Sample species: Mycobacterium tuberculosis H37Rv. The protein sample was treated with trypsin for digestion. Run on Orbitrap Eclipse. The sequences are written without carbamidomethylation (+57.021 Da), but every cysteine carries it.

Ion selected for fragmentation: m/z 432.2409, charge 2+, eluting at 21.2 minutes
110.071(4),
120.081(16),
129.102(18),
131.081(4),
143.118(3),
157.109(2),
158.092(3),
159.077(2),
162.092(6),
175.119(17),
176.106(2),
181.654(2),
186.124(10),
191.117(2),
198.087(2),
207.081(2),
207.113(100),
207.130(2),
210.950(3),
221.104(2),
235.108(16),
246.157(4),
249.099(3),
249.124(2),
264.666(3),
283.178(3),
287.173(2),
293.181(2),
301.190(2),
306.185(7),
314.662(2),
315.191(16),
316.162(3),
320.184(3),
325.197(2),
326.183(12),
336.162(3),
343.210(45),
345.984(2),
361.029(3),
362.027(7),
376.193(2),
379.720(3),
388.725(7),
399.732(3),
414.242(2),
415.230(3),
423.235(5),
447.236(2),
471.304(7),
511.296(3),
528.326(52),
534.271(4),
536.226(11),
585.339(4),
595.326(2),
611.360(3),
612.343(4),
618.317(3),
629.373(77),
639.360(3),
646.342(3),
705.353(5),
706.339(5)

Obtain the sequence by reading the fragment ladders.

A neutral mass of 862.467 Da follows from the precursor at m/z 432.2409 with charge 2+.

With water plus a proton (19.018) as the starting point, the y ladder from the C-terminus reads:
y1 175.119: +156.101 = R
y2 246.157: +71.038 = A
y3 343.210: +97.053 = P
y4 471.304: +128.094 = K
y5 528.326: +57.022 = G
y6 629.373: +101.047 = T
From: last y ion; to: whole peptide (MH+); difference: 234.10 = a gap (could be A + Y, or F + S, or H + P, in either order)

Combined: [234.10]TGKPAR. These steps give only the mass of each gap.

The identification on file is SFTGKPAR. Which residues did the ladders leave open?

Gap 234.10 -> SF (234.100)
Whole peptide: calculated 862.466 Da, measured 862.467.

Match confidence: 99%
Ion assignments: a2 = 207.113; y6 = 629.373; y5 = 528.326; y3 = 343.210; y1 = 175.119; b2 = 235.108; y6^2 = 315.191; Imm-F = 120.081; y3-NH3 = 326.183; int(GK) = 186.124; y6-H2O^2 = 306.185; y4 = 471.304; y7^2 = 388.725; precursor-H2O^2 = 423.235; y2 = 246.157; int(TG-CO) = 131.081; y6-NH3 = 612.343; y1-NH3 = 158.092; y5-NH3 = 511.296; y5^2 = 264.666; y6-H2O = 611.360; int(GKP) = 283.178; y7-H2O^2 = 379.720; int(TG) = 159.077; y1-H2O = 157.109; int(TGK) = 287.173; int(FT) = 249.124; y3-H2O = 325.197